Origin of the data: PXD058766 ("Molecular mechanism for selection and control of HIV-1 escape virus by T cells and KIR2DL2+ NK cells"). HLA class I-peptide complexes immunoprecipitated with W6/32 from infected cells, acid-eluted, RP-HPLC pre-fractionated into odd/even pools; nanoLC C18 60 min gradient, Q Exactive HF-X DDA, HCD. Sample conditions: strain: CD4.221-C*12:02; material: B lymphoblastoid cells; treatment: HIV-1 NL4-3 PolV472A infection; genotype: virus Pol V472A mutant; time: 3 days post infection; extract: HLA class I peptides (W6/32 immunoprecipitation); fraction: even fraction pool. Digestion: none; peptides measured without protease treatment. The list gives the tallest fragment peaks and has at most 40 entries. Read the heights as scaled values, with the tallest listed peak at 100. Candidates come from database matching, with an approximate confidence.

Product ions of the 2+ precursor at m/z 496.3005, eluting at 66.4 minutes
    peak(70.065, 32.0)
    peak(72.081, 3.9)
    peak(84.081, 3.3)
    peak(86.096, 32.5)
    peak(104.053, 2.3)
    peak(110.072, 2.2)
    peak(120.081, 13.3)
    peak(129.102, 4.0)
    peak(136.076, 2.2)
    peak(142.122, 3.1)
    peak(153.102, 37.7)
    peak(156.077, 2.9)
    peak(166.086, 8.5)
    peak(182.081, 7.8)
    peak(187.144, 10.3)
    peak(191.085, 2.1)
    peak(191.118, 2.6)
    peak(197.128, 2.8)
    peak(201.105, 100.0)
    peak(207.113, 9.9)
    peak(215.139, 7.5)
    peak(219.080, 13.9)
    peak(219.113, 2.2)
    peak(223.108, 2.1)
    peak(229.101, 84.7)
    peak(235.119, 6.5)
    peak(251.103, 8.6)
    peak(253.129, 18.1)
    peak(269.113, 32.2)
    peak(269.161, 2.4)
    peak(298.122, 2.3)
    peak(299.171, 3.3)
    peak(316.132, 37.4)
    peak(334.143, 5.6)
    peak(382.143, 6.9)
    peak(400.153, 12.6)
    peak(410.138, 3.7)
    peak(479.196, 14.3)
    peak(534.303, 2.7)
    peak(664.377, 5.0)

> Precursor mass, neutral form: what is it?
With 1.00728 as the proton mass, (m/z − 1.00728) × 2 = 990.586 Da.

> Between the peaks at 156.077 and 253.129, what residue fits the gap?
Peak-to-peak difference 97.052; matches proline (P), residue mass 97.053.

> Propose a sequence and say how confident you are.
ITIGQLIPH [99%]

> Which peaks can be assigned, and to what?
y1 (156.08); y2 (253.13); y6 (664.38); b2 (215.14); y2-18 (235.12); b2-18 (197.13); a2 (187.14); int. IGQ (299.17); imm. P (70.07); imm. L/I (86.10); imm. H (110.07)

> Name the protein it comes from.
Engulfment and cell motility protein 1 (ELMO1, Q92556, Homo sapiens), residues 223 to 231.

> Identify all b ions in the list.
b2.

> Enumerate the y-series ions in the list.
y1, y2 and y6.